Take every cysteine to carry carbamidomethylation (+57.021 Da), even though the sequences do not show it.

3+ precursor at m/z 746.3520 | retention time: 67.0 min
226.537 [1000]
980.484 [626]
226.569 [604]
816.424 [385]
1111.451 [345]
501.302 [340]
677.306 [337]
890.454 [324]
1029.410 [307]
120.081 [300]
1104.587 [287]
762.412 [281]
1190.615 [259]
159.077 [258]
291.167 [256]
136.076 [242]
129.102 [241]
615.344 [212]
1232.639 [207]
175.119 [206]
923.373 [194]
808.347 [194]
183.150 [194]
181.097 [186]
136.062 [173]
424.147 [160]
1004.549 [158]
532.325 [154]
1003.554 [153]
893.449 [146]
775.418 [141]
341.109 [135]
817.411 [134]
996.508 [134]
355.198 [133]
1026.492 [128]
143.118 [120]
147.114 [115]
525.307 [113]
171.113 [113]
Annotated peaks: y1 at 147.11; y3 at 291.17; y5 at 501.30; y6 at 615.34; y7 at 762.41; y8 at 893.45; y9 at 980.48; y11 at 1190.62; y1-H2O at 129.10; b4-H2O at 341.11; b10-H2O at 1029.41; a2 at 159.08; internal-KEP at 355.20; imm F at 120.08
Peptide: EGDGTDQSKEPLSMFNPIGSK
Est. probability: 0.90
Modified residues: none
Chemical formula: C94H149N25O36S
Calculated mass: 2236.0318 Da
Explained intensity: 36%
Bond coverage: 8 of 20
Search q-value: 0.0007
From protein: Eukaryotic translation initiation factor 3 subunit I (TIF34, S8EPW0)
Order not shown by the fragments: E1-E10, P11-L12, P17-I18, G19-S20
Likely co-fragmented peptide: IPSAVGYQPTLSTDMGGMQER [z=3] - y1 at 175.12; y6 at 677.31; y7 at 808.35; b8 at 816.42; y8 at 923.37; y10 at 1111.45

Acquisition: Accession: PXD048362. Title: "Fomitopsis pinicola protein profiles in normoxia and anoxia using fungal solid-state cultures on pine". The sample comes from Fomitopsis pinicola. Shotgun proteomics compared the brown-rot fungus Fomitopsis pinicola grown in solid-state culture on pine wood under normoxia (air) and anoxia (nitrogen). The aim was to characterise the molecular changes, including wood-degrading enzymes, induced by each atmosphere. Peptides were generated by digestion with trypsin. Measurements were performed with Orbitrap Exploris 480 as the instrument.